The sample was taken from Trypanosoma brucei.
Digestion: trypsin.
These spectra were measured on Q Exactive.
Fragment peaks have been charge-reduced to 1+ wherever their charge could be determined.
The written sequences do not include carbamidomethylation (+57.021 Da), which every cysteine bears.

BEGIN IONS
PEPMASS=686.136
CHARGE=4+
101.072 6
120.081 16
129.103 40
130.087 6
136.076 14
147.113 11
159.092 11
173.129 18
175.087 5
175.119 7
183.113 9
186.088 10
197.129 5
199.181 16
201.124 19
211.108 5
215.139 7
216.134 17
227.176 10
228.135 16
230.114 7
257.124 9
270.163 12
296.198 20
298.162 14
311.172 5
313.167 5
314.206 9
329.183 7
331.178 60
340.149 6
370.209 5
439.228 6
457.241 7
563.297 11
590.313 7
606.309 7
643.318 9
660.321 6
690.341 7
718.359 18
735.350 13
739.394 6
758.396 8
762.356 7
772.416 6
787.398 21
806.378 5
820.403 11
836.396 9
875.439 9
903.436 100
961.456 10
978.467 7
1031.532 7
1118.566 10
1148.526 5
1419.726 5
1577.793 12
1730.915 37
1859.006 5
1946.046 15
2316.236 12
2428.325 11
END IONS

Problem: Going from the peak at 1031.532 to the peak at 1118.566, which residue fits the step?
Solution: Gap 87.034: serine (S), residue mass 87.032.

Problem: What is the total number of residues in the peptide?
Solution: The peptide has 27 residues.

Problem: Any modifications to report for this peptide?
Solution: Modifications to report: none.

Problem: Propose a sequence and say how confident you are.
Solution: LSLLANALSKPTLTSLSKPAGDMVASR (99%)

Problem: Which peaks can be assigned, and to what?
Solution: 903.436 [y9], 1730.915 [y17], 296.198 [b3-H2O], 201.124 [b2], 173.129 [a2], 1946.046 [y19], 735.350 [y7], 2428.325 [y24], 563.297 [y5], 1118.566 [y11], 183.113 [b2-H2O], 257.124 [internal ANA], 314.206 [b3], 758.396 [y15-NH3++], 1031.532 [y10], 175.119 [y1], 772.416 [y23+++], 660.321 [y6-H2O], 806.378 [y8], 1859.006 [y18], 370.209 [internal LANA], 1419.726 [y14]

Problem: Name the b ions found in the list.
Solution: b2 and b3.

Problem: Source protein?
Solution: GIM5B protein (GIM5B, Q9N9C9), residues 61 to 87.

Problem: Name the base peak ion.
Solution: That's y9 at m/z 903.436, in other words the last 9 residues (PAGDMVASR), charge 1+.

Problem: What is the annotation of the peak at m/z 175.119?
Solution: The peak at m/z 175.119 is the ion y1, which here means the last residue (R), charge 1+.